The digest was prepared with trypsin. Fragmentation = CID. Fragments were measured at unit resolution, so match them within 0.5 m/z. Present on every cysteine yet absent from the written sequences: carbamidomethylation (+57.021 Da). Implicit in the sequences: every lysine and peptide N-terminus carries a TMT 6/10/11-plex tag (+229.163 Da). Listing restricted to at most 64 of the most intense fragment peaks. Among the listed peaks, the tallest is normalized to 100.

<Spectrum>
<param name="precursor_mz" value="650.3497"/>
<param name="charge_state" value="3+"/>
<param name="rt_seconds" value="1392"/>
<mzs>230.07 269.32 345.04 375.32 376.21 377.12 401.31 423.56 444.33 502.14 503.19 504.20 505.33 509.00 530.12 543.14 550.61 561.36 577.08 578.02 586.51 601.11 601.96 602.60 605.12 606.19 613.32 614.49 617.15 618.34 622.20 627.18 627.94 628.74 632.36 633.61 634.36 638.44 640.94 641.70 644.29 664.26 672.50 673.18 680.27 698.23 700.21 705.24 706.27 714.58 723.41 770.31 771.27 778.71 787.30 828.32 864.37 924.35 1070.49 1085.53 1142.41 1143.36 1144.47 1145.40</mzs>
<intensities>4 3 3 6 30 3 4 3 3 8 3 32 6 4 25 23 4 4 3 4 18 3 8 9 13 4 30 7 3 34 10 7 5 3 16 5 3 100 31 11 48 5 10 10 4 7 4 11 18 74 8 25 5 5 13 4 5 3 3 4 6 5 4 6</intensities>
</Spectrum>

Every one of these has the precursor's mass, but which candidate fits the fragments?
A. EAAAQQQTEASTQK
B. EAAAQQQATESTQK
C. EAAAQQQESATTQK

Option C: EAAAQQQESATTQK. Matching b and y ions: 6 for A, 6 for B and 9 for C.

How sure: 99%
Annotation: 376.21 -> y_1, 377.12 -> y_1 M+1, 504.20 -> y_2, 505.33 -> y_2 M+1, 543.14 -> b_8(2+), 561.36 -> y_8(2+), 586.51 -> b_9(2+), 605.12 -> y_3, 606.19 -> y_3 M+1, 613.32 -> b_10-H2O(2+), 622.20 -> b_10(2+), 644.29 -> parent-H2O(3+), 673.18 -> b_11(2+), 700.21 -> b_5, 706.27 -> y_4, 714.58 -> b_12-H2O(2+), 723.41 -> b_12(2+), 828.32 -> b_6, 864.37 -> y_6, 1085.53 -> b_8